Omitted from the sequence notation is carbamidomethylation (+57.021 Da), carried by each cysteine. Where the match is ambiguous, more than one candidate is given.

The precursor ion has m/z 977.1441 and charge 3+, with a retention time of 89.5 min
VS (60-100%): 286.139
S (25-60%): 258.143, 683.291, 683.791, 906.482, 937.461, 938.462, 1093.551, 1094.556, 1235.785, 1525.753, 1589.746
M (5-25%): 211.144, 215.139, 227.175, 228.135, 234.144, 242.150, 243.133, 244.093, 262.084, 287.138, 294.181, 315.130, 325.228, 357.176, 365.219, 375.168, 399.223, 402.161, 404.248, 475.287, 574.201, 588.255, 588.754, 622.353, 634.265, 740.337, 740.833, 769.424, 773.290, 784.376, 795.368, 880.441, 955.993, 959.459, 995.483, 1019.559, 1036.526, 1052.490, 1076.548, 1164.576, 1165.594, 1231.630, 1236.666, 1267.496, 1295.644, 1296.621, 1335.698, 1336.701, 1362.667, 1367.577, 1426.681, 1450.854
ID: DGLLQDAIDANTLYMM(+15.99)EIHFGSLAFK (95%)
Modifications: oxidation on M16; Molecular formula: C131H201N31O41S2; Calculated monoisotopic mass: 2928.4038 Da; Precursor error: +2.3 ppm; Intensity explained: 34%; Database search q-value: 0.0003; Taxon: Dreissena polymorpha; Precursor neutral mass: 2928.410 Da
Ions assigned: 258.143 [a3], 286.139 [b3], 294.181 [y2], 315.130 [internal QDA], 357.176 [internal LQD], 365.219 [y3], 399.223 [b4], 402.161 [internal DANT], 622.353 [y6], 769.424 [y7], 906.482 [y8], 959.459 [y16^2], 1019.559 [y9], 1052.490 [y18^2], 1295.644 [y11], 1426.681 [y12], 1525.753 [y13-CH4SO], 1589.746 [y13]

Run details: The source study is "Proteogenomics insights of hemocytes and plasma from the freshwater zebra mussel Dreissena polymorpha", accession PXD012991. Species sampled: Dreissena polymorpha. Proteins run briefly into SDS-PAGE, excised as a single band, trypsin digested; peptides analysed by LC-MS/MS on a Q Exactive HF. The digesting enzyme was trypsin.